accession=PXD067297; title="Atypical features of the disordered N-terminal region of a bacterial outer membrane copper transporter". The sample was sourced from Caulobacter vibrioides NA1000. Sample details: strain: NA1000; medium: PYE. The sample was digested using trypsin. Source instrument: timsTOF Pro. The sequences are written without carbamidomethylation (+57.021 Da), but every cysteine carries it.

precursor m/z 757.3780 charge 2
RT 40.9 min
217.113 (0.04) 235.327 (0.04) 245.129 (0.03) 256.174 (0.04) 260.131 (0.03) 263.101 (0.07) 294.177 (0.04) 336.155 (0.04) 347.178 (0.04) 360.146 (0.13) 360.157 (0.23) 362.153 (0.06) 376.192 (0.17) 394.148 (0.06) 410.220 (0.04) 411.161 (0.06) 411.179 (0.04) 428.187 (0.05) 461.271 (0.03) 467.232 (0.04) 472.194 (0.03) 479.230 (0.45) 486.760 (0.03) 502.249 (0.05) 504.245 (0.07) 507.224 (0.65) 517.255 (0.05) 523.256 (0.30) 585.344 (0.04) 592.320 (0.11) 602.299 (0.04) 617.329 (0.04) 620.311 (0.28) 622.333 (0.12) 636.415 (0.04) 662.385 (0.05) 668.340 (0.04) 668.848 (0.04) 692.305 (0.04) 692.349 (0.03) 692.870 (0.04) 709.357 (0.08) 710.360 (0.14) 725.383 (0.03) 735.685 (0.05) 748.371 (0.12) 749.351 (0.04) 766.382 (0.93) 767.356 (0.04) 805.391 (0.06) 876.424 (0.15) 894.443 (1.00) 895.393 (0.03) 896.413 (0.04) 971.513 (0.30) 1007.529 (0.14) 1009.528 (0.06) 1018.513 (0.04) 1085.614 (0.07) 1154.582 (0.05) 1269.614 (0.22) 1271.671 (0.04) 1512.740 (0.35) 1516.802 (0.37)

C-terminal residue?
R, arginine.

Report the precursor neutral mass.
Applying (m/z − 1.00728) × 2 yields 1512.741 Da.

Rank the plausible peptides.
* MIDFIQGSVNYAR	very strong

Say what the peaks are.
245.13 [b2]; 263.10 [internal-DF]; 360.16 [b3]; 479.23 [a4]; 504.25 [internal-DFIQ]; 507.22 [b4]; 523.26 [y4]; 602.30 [b5-H2O]; 620.31 [b5]; 622.33 [y5]; 692.35 [y6-NH3]; 709.36 [y6]; 748.37 [b6]; 749.35 [y7-NH3]; 766.38 [y7]; 805.39 [b7]; 876.42 [y8-H2O]; 894.44 [y8]; 1007.53 [y9]; 1154.58 [y10]; 1269.61 [y11]